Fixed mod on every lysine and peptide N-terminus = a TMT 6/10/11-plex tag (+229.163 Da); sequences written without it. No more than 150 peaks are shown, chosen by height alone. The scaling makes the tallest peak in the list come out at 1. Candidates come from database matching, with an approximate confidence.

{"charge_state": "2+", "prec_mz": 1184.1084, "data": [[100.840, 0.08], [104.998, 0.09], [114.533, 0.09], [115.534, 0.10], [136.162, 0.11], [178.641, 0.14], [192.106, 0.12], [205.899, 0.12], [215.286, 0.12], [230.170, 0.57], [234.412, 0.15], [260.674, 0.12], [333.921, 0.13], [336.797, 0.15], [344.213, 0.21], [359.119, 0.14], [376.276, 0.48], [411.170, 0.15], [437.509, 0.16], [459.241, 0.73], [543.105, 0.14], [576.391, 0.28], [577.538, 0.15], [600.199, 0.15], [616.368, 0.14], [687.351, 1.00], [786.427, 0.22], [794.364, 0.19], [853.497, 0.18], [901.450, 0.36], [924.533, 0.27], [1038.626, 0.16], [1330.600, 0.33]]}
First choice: NDLDVDQDADLAYNSLK (99%)
PTMs: only the fixed ones; Formula: C96[13C]8H165N23[15N]2O37; Matched intensity: 63%; Backbone bonds with an ion: 10 of 16; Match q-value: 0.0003; Protein match: Unconventional myosin-Vb (MYO5B, A0A8P0T007); Position in protein: 1236-1252; Order not shown by the fragments: L3-D4, Q7-D10, Y13-N14, S15-L16
What each peak is: 376.276 -> y1, 576.391 -> y3, 853.497 -> y5, 924.533 -> y6, 344.213 -> b1, 459.241 -> b2, 687.351 -> b4, 786.427 -> b5, 901.450 -> b6, 1330.600 -> b10, 359.119 -> internal-DQD, 230.170 -> cleaved tag

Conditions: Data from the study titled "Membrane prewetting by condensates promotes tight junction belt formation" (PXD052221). The sample material stems from Canis lupus familiaris. Sample conditions: strain: MDCK-II. The digestion used trypsin. Spectra from Orbitrap Fusion Lumos.